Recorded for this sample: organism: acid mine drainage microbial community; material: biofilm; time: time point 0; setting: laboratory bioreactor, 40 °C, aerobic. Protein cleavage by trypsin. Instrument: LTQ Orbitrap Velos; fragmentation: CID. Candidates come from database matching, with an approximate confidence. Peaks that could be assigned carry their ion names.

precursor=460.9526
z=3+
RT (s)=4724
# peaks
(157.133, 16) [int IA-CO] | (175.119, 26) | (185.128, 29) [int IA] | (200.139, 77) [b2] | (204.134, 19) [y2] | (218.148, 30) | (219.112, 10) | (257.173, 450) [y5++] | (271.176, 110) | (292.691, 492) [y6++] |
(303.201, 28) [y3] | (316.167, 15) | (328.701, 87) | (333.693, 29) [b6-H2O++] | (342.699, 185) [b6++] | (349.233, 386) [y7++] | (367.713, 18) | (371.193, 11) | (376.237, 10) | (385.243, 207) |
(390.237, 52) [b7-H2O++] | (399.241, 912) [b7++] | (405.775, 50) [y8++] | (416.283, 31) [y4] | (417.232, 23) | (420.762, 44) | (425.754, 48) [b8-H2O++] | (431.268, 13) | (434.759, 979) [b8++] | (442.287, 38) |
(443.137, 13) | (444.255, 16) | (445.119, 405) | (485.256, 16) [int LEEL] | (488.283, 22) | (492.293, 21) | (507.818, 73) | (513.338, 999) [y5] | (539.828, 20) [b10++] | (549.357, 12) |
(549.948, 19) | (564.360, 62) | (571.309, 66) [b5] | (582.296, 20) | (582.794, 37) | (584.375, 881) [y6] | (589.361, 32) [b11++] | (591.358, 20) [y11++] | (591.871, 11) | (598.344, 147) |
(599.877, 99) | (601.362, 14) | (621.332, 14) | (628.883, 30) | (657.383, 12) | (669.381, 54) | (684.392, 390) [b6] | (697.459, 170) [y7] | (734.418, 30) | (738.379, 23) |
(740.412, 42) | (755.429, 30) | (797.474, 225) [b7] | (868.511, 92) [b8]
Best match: AKLEELIAPIVGK [99%]
Calculated mass: 1379.8388 Da | Error: -2.0 ppm | Bond coverage: 8 of 12 | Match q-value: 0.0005 | Observed mass: 1379.836 Da